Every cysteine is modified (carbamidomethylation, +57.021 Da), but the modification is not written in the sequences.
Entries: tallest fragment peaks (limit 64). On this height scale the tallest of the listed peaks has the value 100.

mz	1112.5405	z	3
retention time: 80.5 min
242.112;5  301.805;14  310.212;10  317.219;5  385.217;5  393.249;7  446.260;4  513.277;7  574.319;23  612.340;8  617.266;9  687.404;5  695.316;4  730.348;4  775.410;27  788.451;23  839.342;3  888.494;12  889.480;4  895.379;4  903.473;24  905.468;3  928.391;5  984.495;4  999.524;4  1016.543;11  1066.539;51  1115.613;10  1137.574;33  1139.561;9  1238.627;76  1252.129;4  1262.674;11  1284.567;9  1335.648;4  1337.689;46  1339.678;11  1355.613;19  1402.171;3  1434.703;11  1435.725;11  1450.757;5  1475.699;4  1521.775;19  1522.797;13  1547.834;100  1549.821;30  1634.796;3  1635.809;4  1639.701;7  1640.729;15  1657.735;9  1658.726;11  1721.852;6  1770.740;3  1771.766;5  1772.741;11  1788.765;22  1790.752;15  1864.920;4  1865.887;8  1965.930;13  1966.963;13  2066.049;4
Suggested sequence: TSQNWLAMSHGAASQSMPIVTAYDTLGAEGLK (0.99)
Theoretical neutral mass: 3334.5962 Da | Precursor error: +1.0 ppm | Taxon: Sordaria macrospora | Specificity: one end was not made by the enzyme | Order not fixed by the main ion series: T1-W5, A7-A12, S14-S16, G27-A28, G30-K32
Matched peaks:
internal PIV: 310.212
y3: 317.219
y4: 446.260
y6: 574.319
b5: 617.266
y7: 687.404
b6: 730.348
y8: 788.451
y9: 903.473
y10: 1066.539
y11: 1137.574
y12: 1238.627
b12: 1284.567
y13: 1337.689
b13: 1355.613
y14: 1450.757
y15: 1547.834
b16-H2O: 1639.701
b16-NH3: 1640.729
b16: 1657.735
b16 13C: 1658.726
b17-H2O: 1770.740
b17-NH3: 1771.766
b17: 1788.765

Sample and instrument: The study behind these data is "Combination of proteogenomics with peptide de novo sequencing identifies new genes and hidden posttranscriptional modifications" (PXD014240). Organism(s): Sordaria macrospora. Sample details: strain: R19027 (wild type); genotype: wild type; genome: PRJNA391581; material: mycelium; time: 7 days; medium: BMM liquid medium; method: trypsin digestion, pH 8. Protease for the digest: trypsin.